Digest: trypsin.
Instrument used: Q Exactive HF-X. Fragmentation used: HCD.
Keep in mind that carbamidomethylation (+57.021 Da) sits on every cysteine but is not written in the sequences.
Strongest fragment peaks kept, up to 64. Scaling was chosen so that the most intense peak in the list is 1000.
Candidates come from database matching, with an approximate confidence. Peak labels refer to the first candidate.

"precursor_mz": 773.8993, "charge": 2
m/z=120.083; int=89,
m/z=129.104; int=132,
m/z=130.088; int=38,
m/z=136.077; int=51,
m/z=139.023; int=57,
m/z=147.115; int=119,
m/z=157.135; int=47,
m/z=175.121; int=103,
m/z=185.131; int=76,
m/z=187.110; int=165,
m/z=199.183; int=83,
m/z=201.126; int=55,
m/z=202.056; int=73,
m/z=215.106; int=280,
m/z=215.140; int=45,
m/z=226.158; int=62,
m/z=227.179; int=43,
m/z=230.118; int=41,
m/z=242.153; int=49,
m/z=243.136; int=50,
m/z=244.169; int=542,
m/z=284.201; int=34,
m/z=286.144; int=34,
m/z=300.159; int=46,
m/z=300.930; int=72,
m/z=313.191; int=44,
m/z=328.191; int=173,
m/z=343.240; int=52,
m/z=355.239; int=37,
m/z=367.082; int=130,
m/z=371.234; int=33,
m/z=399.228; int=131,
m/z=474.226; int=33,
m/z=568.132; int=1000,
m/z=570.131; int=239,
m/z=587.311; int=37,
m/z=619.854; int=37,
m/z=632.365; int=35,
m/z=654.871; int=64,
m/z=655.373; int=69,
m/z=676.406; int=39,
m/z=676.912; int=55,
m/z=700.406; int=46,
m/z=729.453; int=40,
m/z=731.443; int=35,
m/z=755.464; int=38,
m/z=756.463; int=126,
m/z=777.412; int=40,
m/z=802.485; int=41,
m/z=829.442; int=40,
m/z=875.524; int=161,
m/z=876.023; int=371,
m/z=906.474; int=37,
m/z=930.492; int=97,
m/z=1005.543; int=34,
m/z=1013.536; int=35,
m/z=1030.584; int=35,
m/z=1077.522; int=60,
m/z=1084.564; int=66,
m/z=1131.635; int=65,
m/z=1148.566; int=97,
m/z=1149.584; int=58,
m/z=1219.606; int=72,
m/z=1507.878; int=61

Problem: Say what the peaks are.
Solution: y1 = 147.115; y2 = 244.169; y4 = 474.226; y5 = 587.311; y7 = 829.442; y8 = 930.492; y9 = 1077.522; y10 = 1148.566; y11 = 1219.606; b2 = 215.106; b3 = 328.191; b4 = 399.228; y1-18 = 129.104; y1-17 = 130.088; y2-18 = 226.158; y9-64 = 1013.536; y10-64 = 1084.564; a2 = 187.110; a4 = 371.234; internal-VLA = 284.201; internal-VLAA = 355.239

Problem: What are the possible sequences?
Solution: DVLAAM(+15.99)TELLDDPK
Estimated confidence: 99%